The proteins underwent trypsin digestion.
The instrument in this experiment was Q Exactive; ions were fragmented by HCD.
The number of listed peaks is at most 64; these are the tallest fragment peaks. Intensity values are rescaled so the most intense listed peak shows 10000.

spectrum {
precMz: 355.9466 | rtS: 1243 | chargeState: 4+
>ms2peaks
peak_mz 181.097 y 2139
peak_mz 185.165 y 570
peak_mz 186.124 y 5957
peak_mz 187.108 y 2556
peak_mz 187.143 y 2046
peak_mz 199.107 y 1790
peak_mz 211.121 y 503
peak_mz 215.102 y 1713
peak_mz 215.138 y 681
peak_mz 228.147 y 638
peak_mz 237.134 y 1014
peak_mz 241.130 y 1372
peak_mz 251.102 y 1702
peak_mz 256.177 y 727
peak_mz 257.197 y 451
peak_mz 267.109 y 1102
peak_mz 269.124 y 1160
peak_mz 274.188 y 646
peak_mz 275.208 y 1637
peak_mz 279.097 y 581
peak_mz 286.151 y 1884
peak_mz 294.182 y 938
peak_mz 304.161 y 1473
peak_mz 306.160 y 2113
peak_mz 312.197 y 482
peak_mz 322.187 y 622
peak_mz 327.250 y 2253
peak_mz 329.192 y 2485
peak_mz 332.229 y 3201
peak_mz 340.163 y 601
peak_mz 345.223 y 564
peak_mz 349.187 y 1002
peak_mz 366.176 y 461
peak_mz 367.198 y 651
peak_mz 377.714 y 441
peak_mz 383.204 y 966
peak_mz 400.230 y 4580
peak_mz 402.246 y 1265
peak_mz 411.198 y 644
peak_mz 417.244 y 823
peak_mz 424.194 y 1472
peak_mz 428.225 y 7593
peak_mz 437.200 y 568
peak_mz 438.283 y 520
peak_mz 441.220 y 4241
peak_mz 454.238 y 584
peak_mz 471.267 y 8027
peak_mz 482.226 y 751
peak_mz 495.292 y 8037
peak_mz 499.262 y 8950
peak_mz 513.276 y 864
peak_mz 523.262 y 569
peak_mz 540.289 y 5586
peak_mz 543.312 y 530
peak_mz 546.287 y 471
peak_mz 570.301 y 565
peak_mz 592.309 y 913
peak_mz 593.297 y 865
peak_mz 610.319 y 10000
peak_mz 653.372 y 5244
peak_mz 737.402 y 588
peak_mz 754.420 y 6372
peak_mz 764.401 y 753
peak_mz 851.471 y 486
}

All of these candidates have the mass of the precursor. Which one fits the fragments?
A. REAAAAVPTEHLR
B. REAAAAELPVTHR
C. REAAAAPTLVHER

(C)

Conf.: 99%
Ion assignments: 304.161 (y2); 441.220 (y3); 540.289 (y4); 653.372 (y5); 754.420 (y6); 377.714 (y6^2); 851.471 (y7); 286.151 (b2); 428.225 (b4); 499.262 (b5); 570.301 (b6); 424.194 (y3-NH3); 523.262 (y4-NH3); 269.124 (b2-NH3); 340.163 (b3-NH3); 411.198 (b4-NH3); 241.130 (b5-H2O^2); 329.192 (a3); 400.230 (a4); 471.267 (a5); 366.176 (int. VHE)